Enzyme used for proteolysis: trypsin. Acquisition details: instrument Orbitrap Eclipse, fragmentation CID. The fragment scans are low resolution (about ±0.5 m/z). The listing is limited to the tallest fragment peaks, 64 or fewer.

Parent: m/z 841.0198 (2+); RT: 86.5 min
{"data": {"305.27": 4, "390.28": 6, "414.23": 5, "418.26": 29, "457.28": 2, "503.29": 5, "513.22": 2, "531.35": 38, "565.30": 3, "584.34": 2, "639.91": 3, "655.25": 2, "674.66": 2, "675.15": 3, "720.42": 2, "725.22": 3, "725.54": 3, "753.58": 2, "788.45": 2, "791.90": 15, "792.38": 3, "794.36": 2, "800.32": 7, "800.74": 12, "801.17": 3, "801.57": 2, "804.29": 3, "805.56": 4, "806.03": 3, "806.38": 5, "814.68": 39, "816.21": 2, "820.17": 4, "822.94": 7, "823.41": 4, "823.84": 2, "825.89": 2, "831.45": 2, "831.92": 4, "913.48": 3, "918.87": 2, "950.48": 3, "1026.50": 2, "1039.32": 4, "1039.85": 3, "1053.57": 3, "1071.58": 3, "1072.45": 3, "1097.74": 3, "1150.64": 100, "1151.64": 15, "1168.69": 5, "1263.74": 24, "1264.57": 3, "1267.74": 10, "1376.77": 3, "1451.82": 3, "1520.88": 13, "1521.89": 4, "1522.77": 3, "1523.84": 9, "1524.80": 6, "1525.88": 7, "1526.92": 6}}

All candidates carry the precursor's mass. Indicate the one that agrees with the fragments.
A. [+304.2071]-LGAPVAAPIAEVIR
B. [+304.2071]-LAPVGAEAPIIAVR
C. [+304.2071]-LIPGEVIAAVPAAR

The peptide is [+304.2071]-LIPGEVIAAVPAAR (C).

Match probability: 99%
Assigned peaks: 414.23 [y4]; 584.34 [y6]; 1053.57 [y11]; 1150.64 [y12]; 1263.74 [y13]; 418.26 [b1]; 531.35 [b2]; 814.68 [b5]; 913.48 [b6]; 1026.50 [b7]; 1097.74 [b8]; 1168.69 [b9]; 1267.74 [b10]; 390.28 [a1]; 503.29 [a2]; 1151.64 [y12 M+1]; 1264.57 [y13 M+1]